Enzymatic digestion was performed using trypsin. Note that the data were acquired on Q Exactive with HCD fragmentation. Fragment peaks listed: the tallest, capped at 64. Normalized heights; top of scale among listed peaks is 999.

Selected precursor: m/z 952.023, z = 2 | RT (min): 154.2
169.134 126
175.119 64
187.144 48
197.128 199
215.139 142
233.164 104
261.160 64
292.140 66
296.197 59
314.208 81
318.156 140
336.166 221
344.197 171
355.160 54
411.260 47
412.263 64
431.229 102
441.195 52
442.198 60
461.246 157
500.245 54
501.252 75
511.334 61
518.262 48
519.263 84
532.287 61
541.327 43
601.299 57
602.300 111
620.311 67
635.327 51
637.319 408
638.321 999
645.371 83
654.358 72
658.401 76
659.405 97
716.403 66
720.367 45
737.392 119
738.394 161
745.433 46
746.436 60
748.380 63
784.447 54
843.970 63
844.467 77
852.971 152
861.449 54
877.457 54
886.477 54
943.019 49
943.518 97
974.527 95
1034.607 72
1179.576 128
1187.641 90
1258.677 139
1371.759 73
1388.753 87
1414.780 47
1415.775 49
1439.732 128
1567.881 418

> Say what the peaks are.
175.119 y1, 461.246 y5, 861.449 y9, 431.229 y9^2+, 974.527 y10, 1187.641 y12, 1258.677 y13, 1371.759 y14, 1567.881 y16, 784.447 y16^2+, 852.971 y17^2+, 336.166 b3, 532.287 b5, 645.371 b6, 716.403 b7, 843.970 y17-18^2+, 844.467 y17-17^2+, 318.156 b3-18, 943.019 p-18^2+, 943.518 p-17^2+

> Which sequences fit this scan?
* PTHPVLANVLLTADAGTGR (confidence 0.99)

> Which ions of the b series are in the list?
b3, b5, b6 and b7.

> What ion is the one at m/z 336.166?
The ion b3 gives the peak at m/z 336.166; it corresponds to the first 3 residues (PTH), charge 1+.

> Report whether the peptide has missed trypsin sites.
Zero missed sites.

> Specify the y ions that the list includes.
y1, y5, y9, y10, y12, y13, y14, y16 and y17.